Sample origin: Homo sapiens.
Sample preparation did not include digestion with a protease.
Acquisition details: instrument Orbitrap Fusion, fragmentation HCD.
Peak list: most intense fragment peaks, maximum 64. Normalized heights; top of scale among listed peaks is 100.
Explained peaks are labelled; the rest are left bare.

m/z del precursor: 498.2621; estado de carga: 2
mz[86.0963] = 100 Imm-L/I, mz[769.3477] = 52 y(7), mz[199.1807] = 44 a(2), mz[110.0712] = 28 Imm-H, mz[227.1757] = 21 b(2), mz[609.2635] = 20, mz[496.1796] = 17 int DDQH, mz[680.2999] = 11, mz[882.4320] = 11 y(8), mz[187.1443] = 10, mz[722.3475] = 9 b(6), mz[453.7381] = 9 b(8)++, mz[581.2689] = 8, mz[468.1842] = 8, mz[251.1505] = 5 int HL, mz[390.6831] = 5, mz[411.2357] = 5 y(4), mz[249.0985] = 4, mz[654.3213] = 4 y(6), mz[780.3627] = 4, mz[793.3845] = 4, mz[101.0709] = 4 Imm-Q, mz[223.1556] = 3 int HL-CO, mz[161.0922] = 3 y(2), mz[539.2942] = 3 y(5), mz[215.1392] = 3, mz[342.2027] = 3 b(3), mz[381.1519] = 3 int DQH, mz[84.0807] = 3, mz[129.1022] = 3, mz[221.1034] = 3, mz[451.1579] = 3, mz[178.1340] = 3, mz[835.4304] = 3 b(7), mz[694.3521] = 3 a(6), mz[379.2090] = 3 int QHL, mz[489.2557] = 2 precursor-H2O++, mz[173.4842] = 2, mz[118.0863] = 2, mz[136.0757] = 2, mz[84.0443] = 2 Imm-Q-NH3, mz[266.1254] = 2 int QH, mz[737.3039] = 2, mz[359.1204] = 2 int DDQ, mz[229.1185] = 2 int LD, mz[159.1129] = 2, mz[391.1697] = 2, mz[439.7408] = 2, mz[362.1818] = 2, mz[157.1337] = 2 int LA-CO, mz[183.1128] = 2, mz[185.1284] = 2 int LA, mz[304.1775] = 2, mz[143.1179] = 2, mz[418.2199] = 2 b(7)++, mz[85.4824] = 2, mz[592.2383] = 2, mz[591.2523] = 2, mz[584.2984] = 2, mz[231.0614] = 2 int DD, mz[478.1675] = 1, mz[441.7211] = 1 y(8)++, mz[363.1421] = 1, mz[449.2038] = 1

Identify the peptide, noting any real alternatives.
LLDDQHLAA
Estimated probability: 99%
Lower-ranked matches: n/a

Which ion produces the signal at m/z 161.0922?
m/z 161.0922 is due to y(2), that is, the last 2 residues (AA), charge 1+.

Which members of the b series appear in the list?
b2, b3, b6, b7 and b8.